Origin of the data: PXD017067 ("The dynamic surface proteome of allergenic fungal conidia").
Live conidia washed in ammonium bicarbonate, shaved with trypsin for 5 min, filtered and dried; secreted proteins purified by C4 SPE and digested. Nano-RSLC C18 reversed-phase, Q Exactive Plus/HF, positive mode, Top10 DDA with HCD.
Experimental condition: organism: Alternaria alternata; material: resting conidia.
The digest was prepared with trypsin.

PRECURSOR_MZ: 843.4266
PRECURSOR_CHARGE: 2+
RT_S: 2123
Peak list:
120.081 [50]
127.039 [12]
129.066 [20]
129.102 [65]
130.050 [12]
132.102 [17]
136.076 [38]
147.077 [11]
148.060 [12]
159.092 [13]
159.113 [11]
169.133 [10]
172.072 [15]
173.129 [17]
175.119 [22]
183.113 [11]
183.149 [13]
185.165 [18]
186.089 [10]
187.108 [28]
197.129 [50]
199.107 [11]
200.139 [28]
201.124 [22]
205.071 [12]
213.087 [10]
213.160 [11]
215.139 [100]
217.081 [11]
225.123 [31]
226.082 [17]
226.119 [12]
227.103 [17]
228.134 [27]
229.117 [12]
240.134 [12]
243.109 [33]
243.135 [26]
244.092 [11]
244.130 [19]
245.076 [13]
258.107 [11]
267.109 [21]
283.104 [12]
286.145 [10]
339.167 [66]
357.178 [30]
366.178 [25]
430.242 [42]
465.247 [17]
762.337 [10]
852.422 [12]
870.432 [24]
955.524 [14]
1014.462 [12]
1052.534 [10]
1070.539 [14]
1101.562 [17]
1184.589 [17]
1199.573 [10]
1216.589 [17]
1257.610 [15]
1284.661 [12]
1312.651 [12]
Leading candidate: EINLDERISNQNGAL
Estimated confidence: almost certain
Mods: none
Molecular formula: C69H116N22O27
Share of listed intensity explained: 34%
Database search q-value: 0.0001
Residues the ladder does not order: E1-I2, E6-R7, I8-S9, N12-A14
Interpreted peaks:
132.10,y1
215.14,a2
225.12,b2-18
243.11,internal-NGA
243.14,b2
339.17,b3-18
357.18,b3
852.42,b7-18
870.43,b7
1052.53,b9-18
1070.54,b9
1101.56,y10
1184.59,b10
1199.57,y11-17
1216.59,y11
1284.66,a11
1312.65,b11